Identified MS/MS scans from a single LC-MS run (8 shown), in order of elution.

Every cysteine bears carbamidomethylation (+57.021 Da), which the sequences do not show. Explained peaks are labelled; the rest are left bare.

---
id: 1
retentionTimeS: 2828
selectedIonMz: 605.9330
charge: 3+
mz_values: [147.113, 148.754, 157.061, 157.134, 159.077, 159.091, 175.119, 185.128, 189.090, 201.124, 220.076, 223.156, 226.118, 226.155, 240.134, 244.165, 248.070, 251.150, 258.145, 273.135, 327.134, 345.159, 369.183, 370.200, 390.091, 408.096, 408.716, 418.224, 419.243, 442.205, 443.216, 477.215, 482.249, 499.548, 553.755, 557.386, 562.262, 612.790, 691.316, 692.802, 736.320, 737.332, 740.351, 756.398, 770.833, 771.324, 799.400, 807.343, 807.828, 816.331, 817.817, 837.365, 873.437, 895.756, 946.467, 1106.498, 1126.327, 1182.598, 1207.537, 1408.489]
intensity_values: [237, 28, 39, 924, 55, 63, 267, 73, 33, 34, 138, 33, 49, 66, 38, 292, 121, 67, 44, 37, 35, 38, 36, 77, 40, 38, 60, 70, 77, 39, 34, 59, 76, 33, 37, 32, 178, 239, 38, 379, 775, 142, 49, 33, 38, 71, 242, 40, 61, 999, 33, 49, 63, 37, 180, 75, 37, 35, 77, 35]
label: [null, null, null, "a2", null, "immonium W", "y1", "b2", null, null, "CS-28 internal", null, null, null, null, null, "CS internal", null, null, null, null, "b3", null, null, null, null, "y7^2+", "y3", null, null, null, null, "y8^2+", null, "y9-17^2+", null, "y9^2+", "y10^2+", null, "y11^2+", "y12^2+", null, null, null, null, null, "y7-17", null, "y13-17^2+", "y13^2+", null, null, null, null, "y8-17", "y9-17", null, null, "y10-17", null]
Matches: {"AICSCTCFGGQRGWR": "high, 99%"}

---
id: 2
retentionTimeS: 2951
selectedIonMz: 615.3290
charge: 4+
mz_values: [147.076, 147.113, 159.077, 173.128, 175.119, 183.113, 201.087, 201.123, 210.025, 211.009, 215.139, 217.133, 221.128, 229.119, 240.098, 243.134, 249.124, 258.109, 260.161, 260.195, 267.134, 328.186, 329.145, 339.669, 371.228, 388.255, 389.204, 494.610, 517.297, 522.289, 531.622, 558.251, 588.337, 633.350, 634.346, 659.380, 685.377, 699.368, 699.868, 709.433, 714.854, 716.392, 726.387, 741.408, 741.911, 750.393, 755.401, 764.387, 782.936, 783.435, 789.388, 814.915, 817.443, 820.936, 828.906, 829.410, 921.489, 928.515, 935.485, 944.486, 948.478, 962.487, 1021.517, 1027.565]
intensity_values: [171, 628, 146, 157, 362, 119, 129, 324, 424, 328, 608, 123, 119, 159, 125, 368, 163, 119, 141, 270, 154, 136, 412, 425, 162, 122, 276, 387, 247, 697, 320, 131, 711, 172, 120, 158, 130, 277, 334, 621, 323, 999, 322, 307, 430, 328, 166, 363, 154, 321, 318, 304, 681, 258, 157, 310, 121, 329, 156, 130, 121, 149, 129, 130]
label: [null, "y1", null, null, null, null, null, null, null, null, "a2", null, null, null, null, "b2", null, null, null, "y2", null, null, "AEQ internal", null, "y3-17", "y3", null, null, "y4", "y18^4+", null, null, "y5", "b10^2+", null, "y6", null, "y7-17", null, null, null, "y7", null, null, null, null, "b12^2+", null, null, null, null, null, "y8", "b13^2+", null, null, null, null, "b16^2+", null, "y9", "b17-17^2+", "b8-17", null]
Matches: {"LEEQRPERVKPFMTGAAEQIK selected as M+1": "high, 99%"}

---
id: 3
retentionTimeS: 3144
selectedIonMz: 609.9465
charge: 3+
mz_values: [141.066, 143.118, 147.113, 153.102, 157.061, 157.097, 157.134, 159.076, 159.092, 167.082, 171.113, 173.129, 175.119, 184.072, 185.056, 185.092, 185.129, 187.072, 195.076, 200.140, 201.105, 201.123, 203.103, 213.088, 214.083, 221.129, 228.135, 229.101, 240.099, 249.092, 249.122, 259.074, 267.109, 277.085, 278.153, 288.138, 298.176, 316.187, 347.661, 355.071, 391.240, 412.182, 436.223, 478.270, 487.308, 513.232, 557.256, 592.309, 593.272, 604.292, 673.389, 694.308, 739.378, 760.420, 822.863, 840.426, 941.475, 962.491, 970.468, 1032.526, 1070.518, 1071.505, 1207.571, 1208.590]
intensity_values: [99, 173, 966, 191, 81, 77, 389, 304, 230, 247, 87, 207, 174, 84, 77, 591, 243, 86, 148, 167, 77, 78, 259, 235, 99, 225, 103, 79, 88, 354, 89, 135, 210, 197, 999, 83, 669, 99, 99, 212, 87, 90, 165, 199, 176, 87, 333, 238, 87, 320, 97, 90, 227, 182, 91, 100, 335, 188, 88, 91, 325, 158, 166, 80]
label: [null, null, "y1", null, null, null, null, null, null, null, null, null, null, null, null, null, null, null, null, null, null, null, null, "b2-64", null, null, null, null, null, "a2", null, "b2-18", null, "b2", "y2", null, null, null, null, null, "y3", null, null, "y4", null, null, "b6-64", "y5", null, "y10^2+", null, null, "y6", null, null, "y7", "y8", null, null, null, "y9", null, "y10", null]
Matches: {"M[+15.9949]ESSGIHETTFNSIMK": "high, 99%"}

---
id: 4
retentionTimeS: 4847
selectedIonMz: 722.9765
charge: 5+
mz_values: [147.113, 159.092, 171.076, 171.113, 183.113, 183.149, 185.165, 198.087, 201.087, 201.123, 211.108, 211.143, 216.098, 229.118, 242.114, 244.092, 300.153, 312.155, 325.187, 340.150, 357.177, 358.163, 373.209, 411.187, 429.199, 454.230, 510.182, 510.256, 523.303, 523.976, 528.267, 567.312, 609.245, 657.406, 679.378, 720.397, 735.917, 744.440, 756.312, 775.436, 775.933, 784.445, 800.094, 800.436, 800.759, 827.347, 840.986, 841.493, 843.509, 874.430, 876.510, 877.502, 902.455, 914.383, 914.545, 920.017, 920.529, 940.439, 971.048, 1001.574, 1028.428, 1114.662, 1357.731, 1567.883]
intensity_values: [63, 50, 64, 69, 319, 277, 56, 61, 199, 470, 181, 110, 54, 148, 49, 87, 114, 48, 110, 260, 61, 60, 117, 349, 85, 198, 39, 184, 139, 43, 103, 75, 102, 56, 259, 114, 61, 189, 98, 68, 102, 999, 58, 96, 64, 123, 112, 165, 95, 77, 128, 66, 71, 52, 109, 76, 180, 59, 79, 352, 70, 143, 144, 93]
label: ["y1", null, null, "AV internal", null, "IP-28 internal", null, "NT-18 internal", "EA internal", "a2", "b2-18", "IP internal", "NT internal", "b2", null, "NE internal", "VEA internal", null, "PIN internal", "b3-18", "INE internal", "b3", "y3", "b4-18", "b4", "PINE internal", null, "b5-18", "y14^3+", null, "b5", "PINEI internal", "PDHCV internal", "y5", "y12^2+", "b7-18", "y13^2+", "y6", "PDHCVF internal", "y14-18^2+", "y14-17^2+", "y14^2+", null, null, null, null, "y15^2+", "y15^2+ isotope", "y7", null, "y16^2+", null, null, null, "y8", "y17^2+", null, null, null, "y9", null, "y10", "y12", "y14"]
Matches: {"EVEAVIPDHCVFASNTSALPINEISAVSKRPEK selected as M+3": "high, 98%"}

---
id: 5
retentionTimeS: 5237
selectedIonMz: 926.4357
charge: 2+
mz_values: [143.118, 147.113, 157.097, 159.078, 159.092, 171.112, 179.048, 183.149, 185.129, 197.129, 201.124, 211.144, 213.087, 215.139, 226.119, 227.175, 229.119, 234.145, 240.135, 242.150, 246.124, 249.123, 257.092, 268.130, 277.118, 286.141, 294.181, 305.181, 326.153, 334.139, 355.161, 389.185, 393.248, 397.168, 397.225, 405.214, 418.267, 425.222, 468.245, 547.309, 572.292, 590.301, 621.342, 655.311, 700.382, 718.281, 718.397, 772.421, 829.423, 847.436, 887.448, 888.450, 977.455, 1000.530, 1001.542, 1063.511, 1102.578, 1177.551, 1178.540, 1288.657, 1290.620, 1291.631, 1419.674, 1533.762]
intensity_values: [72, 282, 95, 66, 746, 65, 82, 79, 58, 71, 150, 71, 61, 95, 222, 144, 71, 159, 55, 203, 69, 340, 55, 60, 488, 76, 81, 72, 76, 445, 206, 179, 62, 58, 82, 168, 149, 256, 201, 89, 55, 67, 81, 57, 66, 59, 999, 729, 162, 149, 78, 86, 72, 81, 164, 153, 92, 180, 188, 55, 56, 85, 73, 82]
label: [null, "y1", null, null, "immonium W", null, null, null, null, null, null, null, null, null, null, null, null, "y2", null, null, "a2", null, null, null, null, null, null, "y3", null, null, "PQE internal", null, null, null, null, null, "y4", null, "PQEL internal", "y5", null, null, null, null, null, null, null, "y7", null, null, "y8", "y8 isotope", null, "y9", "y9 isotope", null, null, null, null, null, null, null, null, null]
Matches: {"WSSSDWTLDPQELASK selected as M+2": "high, 99%"}

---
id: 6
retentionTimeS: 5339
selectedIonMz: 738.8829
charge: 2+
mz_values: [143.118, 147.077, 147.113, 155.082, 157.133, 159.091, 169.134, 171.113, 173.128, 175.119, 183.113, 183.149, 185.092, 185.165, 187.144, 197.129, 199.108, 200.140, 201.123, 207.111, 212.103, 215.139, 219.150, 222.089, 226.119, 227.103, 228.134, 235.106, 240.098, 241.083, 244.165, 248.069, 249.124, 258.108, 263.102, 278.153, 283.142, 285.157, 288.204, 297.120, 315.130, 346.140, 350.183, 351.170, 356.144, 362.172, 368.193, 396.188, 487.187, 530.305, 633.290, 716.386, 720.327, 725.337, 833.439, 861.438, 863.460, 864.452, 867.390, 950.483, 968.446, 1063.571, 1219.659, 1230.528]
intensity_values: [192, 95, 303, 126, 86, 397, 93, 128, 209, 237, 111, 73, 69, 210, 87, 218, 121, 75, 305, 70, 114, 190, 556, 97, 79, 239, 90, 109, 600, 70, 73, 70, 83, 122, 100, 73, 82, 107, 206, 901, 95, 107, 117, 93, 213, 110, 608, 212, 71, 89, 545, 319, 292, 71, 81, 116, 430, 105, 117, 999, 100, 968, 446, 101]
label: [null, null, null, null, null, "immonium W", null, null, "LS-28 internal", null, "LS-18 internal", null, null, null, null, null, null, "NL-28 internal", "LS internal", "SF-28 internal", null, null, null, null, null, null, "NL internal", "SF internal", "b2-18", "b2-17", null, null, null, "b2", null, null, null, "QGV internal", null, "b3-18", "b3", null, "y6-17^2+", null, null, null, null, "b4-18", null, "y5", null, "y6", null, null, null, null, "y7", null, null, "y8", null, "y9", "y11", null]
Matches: {"EQGVLSFWRGNLA": "high, 99%"}

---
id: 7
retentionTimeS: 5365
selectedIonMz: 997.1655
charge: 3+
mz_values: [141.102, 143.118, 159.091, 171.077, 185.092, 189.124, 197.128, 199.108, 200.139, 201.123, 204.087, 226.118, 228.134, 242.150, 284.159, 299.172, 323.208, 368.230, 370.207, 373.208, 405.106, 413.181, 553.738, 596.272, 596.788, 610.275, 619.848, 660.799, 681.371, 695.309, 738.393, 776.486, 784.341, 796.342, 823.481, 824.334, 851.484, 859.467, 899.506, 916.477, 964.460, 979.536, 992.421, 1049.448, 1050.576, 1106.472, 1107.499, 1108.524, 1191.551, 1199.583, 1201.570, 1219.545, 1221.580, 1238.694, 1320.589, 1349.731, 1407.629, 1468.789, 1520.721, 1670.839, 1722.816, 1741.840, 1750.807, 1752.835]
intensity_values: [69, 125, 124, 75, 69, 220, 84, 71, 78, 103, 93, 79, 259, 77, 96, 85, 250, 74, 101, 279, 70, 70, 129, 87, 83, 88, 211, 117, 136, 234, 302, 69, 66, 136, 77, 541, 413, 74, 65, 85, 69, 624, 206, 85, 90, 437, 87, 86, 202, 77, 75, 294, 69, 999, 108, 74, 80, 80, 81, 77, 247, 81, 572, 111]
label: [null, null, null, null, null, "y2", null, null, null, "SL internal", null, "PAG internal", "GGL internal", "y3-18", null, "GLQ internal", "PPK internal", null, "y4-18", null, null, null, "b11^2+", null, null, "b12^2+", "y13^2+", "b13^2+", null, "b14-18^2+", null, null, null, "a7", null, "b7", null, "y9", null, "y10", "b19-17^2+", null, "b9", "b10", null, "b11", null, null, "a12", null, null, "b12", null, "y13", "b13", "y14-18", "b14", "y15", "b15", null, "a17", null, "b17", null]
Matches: {"SGRFSCEPAGGLTSLTEPPKGPGFGLQAGL selected as M+1": "fairly high, 90%"}

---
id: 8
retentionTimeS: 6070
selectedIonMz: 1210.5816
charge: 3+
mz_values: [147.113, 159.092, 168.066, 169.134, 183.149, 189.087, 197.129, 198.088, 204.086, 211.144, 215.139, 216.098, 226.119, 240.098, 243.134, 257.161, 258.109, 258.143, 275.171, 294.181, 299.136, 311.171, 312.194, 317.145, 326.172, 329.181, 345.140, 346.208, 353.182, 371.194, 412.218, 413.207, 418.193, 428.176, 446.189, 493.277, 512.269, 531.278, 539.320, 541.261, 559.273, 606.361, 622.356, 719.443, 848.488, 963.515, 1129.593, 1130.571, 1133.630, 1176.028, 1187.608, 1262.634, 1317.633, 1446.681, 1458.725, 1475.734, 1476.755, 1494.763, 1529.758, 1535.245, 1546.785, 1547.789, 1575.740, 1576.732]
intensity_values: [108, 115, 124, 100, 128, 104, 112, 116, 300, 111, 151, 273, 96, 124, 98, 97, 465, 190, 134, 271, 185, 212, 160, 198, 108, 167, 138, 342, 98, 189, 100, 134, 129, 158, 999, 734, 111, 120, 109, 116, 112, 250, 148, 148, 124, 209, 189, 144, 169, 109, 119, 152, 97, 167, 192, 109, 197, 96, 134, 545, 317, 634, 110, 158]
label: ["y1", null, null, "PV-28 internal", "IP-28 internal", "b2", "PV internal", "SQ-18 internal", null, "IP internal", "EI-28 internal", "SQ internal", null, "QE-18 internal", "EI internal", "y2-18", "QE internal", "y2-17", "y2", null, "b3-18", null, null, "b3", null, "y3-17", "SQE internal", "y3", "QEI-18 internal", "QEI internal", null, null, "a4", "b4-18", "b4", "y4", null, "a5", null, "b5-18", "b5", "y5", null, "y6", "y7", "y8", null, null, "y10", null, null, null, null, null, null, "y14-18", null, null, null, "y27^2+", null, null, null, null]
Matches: {"TSQEIPVN[+0.9840]IRFCLEGMEESGSEGLDELIFAQK selected as M+2": "fairly high, 90%"}

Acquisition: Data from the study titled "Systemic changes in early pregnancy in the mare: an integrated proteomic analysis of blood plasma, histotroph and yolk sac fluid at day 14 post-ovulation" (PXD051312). The origin of the sample is Equus caballus. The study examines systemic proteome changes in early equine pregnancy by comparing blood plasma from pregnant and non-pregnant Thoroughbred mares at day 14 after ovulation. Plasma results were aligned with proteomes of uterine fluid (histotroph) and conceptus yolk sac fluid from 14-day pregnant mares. The sample was digested using trypsin. Fragmentation technique: HCD.